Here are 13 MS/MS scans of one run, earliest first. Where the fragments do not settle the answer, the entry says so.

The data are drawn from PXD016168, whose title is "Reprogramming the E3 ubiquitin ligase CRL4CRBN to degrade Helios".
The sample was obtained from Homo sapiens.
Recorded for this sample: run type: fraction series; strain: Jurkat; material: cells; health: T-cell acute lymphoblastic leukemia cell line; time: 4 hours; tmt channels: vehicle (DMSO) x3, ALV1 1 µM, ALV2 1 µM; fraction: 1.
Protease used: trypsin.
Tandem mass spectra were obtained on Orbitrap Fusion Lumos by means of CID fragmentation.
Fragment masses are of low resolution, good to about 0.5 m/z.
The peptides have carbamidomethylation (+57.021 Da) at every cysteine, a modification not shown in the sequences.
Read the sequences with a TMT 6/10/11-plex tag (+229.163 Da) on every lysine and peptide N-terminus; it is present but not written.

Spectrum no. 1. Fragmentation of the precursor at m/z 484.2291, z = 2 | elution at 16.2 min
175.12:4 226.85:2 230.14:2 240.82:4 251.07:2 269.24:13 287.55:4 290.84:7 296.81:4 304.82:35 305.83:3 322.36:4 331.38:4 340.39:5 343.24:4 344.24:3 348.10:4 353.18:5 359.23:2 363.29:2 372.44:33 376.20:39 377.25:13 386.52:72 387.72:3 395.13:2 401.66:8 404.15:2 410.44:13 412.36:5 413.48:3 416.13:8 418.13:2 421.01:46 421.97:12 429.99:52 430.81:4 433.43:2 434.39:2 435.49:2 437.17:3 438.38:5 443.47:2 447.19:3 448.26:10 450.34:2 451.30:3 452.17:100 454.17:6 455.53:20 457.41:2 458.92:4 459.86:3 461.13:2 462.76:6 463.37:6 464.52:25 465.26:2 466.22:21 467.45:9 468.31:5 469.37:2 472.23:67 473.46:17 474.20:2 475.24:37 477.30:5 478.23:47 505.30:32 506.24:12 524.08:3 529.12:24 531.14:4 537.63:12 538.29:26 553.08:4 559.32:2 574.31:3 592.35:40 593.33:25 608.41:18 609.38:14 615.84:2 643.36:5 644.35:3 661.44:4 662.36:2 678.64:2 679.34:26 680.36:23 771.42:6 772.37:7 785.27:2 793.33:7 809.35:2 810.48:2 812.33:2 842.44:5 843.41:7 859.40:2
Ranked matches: none found

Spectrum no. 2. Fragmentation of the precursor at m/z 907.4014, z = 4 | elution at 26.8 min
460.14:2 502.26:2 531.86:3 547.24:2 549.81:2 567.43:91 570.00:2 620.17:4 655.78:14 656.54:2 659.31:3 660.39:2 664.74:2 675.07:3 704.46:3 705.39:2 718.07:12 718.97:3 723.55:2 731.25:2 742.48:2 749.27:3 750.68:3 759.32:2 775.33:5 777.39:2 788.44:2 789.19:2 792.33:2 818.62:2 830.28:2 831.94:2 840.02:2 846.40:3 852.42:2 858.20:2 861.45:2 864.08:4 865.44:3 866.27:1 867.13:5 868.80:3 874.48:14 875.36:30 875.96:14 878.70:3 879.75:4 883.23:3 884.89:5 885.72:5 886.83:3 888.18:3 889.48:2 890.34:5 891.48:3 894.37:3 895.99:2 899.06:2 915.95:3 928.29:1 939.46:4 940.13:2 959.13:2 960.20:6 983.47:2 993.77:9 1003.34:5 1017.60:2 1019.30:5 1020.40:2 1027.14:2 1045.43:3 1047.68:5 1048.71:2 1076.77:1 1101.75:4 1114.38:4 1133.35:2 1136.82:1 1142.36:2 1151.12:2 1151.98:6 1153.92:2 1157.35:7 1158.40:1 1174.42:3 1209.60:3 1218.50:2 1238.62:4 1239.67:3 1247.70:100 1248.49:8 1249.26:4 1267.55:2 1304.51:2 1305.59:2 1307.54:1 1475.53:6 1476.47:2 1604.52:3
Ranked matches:
- GPTSSPCEEEGDEGEEDRTSDLRDEASSVTR [almost certain]
Annotated peaks:
620.17  y6
749.27  y7
567.43  y10²⁺
655.78  y17³⁺
718.07  y19³⁺
659.31  b5
1045.43  b8
1174.42  b9
1475.53  b12
1604.52  b13
1247.70  b21²⁺
1476.47  b12 M+1

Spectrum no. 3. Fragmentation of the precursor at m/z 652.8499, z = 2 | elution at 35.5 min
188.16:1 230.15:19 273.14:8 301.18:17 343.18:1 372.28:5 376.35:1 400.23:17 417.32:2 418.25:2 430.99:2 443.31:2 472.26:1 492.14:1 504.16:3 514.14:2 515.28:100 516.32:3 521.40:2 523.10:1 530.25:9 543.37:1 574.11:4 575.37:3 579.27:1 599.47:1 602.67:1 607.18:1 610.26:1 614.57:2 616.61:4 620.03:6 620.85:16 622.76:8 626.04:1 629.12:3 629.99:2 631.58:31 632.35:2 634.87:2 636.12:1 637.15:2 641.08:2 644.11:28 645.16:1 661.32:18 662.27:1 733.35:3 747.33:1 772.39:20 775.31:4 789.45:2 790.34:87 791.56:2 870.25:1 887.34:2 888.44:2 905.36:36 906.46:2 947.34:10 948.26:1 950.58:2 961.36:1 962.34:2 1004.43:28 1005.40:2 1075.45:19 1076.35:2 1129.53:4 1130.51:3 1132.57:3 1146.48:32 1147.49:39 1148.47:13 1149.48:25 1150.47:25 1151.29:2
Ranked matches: unassigned

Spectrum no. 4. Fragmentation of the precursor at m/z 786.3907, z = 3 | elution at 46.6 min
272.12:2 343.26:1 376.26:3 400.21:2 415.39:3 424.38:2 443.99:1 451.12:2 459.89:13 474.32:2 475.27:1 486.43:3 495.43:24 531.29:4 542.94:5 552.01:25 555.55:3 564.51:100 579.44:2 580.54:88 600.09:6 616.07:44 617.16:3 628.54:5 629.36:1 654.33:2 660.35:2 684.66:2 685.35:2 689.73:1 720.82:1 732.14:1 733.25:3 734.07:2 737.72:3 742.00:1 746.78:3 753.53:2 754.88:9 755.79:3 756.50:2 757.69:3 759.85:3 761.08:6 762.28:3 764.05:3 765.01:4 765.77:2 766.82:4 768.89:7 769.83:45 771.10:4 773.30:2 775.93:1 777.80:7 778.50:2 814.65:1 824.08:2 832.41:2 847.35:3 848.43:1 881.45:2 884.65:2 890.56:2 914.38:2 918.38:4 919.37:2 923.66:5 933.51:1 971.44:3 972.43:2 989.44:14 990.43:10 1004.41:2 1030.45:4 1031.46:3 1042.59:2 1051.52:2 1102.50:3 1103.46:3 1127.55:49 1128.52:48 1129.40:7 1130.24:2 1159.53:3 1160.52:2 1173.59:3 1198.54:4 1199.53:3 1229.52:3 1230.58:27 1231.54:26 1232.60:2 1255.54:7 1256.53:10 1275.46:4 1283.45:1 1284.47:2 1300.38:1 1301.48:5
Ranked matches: unassigned

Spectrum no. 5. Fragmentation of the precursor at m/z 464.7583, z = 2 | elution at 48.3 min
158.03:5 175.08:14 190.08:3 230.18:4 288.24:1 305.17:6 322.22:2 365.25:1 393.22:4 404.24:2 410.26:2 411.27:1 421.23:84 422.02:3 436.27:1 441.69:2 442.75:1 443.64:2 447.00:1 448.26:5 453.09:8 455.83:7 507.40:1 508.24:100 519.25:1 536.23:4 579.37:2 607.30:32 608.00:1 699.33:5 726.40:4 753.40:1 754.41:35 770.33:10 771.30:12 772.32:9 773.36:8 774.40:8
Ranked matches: no confident match

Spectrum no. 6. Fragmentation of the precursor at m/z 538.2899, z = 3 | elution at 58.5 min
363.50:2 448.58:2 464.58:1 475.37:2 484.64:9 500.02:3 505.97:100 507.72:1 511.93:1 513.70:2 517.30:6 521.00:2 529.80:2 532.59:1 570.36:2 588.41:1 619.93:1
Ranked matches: none found

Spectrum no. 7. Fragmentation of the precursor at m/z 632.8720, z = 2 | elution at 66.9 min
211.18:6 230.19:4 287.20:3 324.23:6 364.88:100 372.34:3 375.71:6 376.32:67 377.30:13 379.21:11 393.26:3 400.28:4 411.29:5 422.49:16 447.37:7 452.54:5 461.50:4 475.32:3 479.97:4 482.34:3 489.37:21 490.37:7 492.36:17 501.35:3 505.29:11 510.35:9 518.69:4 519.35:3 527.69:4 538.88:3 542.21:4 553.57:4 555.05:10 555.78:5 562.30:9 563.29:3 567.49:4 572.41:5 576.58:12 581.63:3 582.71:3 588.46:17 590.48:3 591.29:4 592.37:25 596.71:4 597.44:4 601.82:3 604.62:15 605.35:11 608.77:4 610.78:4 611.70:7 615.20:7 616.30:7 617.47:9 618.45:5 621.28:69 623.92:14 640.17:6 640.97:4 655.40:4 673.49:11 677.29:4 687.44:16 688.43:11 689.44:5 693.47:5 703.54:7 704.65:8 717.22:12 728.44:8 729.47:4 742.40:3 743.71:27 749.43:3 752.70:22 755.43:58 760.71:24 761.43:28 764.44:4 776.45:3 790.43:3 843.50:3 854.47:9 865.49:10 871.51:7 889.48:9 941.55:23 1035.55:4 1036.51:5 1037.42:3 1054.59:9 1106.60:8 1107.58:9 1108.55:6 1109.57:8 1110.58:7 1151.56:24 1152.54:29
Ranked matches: unassigned

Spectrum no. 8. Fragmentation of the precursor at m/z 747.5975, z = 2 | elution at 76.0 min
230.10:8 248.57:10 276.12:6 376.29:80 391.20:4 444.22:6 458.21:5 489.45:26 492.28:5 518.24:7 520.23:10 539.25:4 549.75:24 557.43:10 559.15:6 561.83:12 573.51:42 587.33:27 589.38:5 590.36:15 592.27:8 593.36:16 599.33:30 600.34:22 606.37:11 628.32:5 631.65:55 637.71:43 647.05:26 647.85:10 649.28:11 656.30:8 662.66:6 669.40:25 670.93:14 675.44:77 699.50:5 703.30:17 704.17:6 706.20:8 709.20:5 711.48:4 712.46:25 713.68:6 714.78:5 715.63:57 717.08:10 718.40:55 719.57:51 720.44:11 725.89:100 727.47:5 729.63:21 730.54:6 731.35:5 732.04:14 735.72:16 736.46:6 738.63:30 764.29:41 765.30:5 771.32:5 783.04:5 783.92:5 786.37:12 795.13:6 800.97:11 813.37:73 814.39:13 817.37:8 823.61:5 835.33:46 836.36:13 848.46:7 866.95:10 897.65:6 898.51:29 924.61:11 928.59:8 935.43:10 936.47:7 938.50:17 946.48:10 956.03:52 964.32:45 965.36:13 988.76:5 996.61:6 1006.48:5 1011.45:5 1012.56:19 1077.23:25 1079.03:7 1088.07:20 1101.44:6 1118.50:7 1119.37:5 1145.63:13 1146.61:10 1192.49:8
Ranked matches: no confident match

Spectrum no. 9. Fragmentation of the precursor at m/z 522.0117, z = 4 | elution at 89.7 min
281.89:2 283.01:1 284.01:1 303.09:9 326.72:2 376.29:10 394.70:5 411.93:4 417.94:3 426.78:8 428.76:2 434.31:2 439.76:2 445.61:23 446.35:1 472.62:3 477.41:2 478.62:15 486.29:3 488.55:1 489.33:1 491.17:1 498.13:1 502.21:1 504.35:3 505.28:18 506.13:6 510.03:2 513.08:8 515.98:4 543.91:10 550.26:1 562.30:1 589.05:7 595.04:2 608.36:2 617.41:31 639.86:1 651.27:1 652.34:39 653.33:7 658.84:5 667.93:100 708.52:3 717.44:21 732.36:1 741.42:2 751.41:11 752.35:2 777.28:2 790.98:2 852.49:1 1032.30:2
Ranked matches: not identified

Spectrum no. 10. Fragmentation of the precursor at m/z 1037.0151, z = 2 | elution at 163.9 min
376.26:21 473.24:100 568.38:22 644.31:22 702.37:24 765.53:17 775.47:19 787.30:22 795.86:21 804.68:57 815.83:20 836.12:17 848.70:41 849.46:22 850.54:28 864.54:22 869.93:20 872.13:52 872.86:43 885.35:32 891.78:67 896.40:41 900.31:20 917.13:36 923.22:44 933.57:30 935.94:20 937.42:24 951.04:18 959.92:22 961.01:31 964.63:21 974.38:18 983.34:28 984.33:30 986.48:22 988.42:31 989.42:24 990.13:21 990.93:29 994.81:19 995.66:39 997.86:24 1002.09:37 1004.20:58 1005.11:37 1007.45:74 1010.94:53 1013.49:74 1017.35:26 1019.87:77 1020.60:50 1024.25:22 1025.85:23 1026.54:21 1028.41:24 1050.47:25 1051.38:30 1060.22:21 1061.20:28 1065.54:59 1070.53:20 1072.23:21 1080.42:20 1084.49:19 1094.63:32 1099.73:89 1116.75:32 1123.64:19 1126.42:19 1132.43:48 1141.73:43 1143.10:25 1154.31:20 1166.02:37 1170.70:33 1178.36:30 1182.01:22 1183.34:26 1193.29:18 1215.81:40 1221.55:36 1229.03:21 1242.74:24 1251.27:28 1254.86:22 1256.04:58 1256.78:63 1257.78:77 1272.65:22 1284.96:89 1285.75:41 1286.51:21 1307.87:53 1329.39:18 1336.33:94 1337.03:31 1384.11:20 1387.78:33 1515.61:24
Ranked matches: unassigned

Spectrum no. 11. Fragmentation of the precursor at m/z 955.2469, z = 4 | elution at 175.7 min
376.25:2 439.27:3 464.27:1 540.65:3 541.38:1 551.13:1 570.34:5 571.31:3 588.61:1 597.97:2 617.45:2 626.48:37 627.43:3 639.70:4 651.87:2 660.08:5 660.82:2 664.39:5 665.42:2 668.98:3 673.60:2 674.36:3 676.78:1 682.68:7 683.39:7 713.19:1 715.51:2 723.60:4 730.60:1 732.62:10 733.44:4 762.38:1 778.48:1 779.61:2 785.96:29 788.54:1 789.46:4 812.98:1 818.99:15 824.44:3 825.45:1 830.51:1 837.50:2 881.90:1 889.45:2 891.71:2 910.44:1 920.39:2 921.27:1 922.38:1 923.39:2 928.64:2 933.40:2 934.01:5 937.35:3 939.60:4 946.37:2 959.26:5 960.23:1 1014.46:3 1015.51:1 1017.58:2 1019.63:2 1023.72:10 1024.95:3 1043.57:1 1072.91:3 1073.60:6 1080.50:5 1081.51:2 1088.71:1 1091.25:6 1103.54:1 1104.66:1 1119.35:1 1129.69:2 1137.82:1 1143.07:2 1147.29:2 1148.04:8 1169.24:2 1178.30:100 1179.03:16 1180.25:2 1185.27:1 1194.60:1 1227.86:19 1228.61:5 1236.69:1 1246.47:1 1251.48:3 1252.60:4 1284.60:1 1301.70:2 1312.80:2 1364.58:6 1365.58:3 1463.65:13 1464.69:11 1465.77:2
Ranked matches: no confident match

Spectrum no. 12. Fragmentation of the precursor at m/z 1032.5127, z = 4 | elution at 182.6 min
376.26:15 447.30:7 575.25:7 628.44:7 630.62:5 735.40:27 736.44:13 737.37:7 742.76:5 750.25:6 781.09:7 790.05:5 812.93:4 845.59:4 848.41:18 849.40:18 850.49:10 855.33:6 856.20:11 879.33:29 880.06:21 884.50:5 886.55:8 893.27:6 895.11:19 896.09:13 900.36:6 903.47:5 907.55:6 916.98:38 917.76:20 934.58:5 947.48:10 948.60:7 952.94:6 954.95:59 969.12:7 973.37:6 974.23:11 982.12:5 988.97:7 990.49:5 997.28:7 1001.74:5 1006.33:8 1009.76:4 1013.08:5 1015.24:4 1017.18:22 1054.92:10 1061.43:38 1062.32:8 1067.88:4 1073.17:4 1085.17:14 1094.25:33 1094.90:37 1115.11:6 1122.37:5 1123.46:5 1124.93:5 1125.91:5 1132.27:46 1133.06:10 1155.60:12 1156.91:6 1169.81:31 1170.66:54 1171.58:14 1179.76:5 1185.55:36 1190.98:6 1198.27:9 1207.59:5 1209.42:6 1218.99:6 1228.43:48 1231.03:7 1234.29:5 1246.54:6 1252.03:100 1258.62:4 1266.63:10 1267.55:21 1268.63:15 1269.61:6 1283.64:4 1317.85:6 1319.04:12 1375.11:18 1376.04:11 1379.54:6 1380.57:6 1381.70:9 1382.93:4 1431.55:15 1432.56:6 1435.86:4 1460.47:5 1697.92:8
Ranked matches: unknown

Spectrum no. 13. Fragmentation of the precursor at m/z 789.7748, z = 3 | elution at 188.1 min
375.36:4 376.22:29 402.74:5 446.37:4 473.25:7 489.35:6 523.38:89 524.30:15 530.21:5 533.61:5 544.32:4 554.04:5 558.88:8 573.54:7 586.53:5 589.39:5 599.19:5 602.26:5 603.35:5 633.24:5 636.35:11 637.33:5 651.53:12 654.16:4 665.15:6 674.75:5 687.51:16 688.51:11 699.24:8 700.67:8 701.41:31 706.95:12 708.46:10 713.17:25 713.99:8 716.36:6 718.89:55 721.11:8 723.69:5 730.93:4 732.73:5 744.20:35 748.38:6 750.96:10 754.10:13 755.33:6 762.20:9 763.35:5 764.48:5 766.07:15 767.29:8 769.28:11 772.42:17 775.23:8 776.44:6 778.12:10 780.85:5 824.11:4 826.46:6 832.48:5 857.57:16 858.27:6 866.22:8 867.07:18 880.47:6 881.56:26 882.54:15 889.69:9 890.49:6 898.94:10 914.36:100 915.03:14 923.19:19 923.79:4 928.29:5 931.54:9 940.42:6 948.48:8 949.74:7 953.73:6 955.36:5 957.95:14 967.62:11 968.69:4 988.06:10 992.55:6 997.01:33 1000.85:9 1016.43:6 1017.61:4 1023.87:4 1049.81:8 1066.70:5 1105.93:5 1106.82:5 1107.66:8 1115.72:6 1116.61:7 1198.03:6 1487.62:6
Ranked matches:
- VQMIMLAVGEVEDSIFK [almost certain]
Annotated peaks:
376.22  y1
523.38  y2
636.35  y3
967.62  y6
1066.70  y7
701.41  b4
832.48  b5
1016.43  b7
1115.72  b8
651.53  b10²⁺
700.67  b11²⁺
923.19  b15²⁺
997.01  b16²⁺
881.56  y14-H2O²⁺
857.57  b14-H2O²⁺
914.36  b15-H2O²⁺
524.30  y2 M+1
637.33  y3 M+1
968.69  y6 M+1
1017.61  b7 M+1